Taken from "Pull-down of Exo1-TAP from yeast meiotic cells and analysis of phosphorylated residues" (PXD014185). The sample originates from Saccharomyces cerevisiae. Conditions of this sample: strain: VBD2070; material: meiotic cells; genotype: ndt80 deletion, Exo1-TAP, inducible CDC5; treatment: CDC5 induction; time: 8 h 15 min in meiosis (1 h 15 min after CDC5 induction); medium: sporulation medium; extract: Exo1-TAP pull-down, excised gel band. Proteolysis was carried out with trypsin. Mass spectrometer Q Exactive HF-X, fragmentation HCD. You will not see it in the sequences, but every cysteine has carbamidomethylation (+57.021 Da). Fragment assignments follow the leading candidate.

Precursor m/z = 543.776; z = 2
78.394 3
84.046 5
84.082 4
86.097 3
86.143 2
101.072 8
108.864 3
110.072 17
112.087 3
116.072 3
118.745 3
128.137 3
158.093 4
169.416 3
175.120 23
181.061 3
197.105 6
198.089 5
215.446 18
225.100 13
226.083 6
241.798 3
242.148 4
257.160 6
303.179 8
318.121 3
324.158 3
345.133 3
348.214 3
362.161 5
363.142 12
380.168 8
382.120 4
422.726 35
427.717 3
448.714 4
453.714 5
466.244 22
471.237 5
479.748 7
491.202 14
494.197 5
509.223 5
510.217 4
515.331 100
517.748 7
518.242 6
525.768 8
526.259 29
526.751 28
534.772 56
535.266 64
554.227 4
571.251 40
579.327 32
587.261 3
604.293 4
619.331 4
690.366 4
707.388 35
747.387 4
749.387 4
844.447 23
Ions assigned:
immonium Q-NH3 84.05
immonium L/I 86.10
a1 101.07
immonium H 110.07
immonium R-NH3 112.09
y1-NH3 158.09
y1 175.12
b2-H2O 225.10
b2-NH3 226.08
y2 303.18
b3-H2O 362.16
b3-NH3 363.14
b3 380.17
y6(2+) 422.73
y3 466.24
y7-NH3(2+) 471.24
y7(2+) 479.75
b4-NH3 491.20
prec-H2O(2+) 534.77
prec-NH3(2+) 535.27
y4 579.33
b5-NH3 604.29
y5-NH3 690.37
y5 707.39
y6 844.45
Leading candidate: QNHQLYQR, probability 0.99
Mods: none
Molecular formula: C46H71N17O14
Calculated mass: 1085.5366 Da
Share of listed intensity explained: 54%
Bond coverage: 7 of 7
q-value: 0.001
From protein: Synaptonemal complex protein ZIP1 (ZIP1, P31111)
Residues: 259-266
Residues whose order the peaks leave open: none